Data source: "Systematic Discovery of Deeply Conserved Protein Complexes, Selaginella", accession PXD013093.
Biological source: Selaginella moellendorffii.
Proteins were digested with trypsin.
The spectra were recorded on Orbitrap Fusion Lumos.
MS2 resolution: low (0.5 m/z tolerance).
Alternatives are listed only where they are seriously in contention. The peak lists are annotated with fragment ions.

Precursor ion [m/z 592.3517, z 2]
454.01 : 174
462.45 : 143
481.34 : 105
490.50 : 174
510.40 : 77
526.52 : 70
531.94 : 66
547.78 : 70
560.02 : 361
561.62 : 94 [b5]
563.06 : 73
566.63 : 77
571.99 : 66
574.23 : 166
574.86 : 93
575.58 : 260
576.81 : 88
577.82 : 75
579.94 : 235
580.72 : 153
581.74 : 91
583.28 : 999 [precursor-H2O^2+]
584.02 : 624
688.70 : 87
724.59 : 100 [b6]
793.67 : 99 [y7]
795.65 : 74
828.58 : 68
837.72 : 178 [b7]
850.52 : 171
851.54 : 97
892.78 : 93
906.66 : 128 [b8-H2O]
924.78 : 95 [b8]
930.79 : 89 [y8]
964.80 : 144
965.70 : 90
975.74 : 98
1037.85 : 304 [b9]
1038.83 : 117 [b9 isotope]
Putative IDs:
  RPHGLYISLK | very high
Modified residues: none | Elemental formula: C55H90N16O13 | Theoretical neutral mass: 1182.6873 Da | Intensity explained: 35% | Bonds covered: 7 of 9